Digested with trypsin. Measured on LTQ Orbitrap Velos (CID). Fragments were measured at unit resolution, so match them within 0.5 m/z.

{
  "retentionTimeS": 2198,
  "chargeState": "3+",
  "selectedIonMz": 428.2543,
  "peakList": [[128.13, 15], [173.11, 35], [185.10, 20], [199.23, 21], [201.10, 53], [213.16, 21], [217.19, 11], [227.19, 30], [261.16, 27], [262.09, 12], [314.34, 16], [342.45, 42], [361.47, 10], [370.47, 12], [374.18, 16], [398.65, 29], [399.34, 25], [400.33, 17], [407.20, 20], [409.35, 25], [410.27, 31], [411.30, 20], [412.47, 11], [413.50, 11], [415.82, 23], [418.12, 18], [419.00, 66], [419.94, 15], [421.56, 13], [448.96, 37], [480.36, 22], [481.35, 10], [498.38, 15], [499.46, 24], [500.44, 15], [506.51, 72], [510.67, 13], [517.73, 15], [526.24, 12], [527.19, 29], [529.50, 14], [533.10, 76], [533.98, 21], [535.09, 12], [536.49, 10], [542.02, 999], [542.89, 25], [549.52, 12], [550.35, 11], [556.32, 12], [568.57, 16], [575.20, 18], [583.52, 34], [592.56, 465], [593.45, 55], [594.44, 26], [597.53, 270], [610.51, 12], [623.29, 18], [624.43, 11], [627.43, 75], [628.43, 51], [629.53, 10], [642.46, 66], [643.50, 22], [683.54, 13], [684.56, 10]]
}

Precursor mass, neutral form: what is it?
That works out to 1281.741 Da: (m/z − 1.00728) × 3.

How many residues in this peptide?
Residue count: 13.

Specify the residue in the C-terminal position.
That is lysine (K).

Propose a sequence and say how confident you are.
VTADVLGGIRGPK [0.99]

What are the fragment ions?
173.11 (a2); 201.10 (b2); 227.19 (y2-NH3); 399.34 (y8 2+); 448.96 (y9 2+); 506.51 (y10 2+); 542.02 (y11 2+); 592.56 (y12 2+); 627.43 (y6)